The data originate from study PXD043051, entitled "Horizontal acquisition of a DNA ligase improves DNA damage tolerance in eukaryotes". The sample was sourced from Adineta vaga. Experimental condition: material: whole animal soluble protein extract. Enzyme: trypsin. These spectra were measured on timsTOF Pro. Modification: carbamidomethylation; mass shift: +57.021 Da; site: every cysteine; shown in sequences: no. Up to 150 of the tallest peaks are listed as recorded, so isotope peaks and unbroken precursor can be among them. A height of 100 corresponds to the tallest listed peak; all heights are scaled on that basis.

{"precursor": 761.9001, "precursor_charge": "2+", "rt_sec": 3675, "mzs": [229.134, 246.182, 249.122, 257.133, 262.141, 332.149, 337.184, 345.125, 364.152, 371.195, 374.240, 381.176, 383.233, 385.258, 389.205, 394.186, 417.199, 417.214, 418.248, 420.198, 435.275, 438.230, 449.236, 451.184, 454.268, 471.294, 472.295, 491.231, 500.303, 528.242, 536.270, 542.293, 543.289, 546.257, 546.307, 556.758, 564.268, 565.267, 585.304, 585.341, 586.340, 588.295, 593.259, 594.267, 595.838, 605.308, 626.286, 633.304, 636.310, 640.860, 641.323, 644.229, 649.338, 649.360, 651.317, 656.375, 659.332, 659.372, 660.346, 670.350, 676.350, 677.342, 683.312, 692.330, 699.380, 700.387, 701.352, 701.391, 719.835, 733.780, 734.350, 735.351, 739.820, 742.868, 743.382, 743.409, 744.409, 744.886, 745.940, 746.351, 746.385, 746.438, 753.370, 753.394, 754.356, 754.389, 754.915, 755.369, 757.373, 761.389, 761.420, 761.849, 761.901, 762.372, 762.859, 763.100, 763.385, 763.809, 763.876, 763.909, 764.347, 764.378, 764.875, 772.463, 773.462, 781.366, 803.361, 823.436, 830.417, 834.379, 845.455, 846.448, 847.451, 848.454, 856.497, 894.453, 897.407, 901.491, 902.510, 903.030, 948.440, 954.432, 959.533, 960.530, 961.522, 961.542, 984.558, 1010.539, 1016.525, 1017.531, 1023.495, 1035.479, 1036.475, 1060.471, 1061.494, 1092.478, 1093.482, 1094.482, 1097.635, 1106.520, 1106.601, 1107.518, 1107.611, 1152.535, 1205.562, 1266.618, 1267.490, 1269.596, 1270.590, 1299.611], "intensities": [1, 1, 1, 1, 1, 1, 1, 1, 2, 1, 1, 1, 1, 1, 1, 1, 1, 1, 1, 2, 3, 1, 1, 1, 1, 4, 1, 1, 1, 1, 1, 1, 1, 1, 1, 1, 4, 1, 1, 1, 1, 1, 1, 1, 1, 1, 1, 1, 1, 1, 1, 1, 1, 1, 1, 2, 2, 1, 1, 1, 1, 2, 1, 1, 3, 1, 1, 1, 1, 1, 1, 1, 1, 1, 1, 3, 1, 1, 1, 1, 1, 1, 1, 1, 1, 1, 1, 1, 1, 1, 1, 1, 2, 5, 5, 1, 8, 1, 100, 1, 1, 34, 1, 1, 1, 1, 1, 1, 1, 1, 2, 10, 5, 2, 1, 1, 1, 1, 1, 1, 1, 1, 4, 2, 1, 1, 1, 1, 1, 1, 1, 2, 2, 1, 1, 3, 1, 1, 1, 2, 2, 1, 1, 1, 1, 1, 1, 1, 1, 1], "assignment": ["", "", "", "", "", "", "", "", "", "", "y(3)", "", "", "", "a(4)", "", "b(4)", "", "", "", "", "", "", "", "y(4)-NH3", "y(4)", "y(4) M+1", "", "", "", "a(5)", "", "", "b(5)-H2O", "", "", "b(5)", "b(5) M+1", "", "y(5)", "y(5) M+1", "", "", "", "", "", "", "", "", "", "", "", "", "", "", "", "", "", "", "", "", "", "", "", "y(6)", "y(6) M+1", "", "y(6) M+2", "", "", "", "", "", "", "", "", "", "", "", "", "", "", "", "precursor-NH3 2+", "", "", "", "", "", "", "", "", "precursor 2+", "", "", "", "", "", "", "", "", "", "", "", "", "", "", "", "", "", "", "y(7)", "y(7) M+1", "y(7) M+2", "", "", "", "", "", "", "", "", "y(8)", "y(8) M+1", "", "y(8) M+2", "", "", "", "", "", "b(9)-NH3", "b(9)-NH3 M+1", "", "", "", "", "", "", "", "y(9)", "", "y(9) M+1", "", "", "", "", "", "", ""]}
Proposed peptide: LSSEFIFNNPNIK
How sure: 90%
Alternatives: none in contention
Modified residues: none
Formula: C70H107N17O21
Precursor mass error: +1.9 ppm
Matched intensity: 17%
Backbone bonds with an ion: 7 of 12
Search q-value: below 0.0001
Order taken from the database: L1-E4, N11-K13